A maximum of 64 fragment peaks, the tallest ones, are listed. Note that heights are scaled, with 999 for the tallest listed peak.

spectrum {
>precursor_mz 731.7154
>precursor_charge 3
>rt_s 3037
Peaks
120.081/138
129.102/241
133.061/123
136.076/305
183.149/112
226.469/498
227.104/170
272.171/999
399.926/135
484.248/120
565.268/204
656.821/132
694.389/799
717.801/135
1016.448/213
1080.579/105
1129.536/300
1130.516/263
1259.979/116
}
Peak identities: 272.171 = y2, 484.248 = y4, 694.389 = y6, 1016.448 = b9, 1129.536 = b10, 565.268 = b10²⁺, 120.081 = imm(F), 136.076 = imm(Y)
Match: TPFHPYSDALLSAVPIPDPR
Confidence in the match: 90%
Modified residues: none
Monoisotopic mass: 2192.1266 Da
Mass error: -1.0 ppm
Share of listed intensity explained: 60%
Bond coverage: 5 of 19
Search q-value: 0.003
Observed mass: 2192.124 Da
Order not shown by the fragments: T1-A9, L11-V14, P15-I16, P17-D18, P19-R20

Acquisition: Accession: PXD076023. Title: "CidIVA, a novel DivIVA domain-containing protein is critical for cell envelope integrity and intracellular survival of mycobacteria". Sample conditions: organism: Mycobacterium smegmatis; material: cell lysate immunoprecipitate; treatment: anti-FLAG pull-down; time: 12 h growth. Digestion of the proteins employed trypsin. How were the spectra acquired? On orbitrap, using HCD.